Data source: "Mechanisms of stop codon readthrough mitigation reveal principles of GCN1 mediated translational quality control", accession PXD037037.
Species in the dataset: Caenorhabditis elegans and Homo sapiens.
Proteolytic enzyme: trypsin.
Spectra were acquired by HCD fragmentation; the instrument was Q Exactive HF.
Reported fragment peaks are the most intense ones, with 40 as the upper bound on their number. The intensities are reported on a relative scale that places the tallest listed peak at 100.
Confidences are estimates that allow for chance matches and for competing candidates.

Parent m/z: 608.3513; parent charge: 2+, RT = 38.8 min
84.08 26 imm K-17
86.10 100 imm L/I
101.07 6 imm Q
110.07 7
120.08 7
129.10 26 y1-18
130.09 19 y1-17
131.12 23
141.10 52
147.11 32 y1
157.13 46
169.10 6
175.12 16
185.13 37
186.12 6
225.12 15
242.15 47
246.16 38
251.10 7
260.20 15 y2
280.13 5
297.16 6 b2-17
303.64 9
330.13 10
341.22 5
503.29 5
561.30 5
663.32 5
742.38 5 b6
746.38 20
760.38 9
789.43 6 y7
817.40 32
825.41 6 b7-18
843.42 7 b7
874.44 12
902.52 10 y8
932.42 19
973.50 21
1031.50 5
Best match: K[Carbamidomethyl]QLADETLLK
Confidence: fairly high
Molecular formula: C53H94N14O18; Precursor mass error: +0.8 ppm; Cleavages seen: 6 of 9; Source protein: Lamin-B1 (LMNB1, P20700); Protein positions: 182-191; Order taken from the database: K1-Q2, A4-E6